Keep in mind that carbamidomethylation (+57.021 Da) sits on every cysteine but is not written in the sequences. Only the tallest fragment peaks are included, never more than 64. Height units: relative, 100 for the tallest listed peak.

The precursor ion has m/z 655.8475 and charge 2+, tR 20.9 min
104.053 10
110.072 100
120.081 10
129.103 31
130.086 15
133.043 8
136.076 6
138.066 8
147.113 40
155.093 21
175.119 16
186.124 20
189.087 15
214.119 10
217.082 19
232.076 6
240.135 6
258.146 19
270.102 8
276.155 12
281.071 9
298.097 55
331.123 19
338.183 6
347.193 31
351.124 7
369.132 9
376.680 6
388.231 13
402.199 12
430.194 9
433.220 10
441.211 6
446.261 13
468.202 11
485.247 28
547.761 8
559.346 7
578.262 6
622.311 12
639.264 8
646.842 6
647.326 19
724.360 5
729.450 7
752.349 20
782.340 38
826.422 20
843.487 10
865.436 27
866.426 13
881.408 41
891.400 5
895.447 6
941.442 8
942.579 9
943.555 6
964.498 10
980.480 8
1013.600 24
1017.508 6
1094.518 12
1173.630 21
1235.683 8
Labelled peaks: 147.11 y1, 276.16 y2, 347.19 y3, 446.26 y4, 559.35 y5, 729.45 y7, 843.49 y8, 1013.60 y10, 1173.63 y11, 298.10 b2, 369.13 b3, 468.20 b4, 639.26 b6, 752.35 b7, 376.68 b7^2+, 865.44 b8, 433.22 b8^2+, 964.50 b9, 129.10 y1-H2O, 130.09 y1-NH3, 258.15 y2-H2O, 351.12 b3-H2O, 270.10 a2, 724.36 a7, 646.84 parent-H2O^2+, 186.12 int(VN-CO), 214.12 int(VN), 232.08 int(CA), 110.07 immonium H, 133.04 immonium C(cam)
Rank 1: HCAVNGLLVAEK 0.99
Modified residues: only the fixed ones
Molecular formula: C56H95N17O17S
Theoretical neutral mass: 1309.6813 Da
Mass error: -0.6 ppm
Intensity explained: 56%
Species: Homo sapiens
Precursor neutral mass: 1309.680 Da
Stretches of unproven order: none

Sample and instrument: Sample organism: Homo sapiens. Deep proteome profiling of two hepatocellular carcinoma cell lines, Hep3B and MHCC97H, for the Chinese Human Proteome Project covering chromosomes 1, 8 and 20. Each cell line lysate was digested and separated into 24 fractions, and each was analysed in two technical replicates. Fragmentation was carried out by HCD.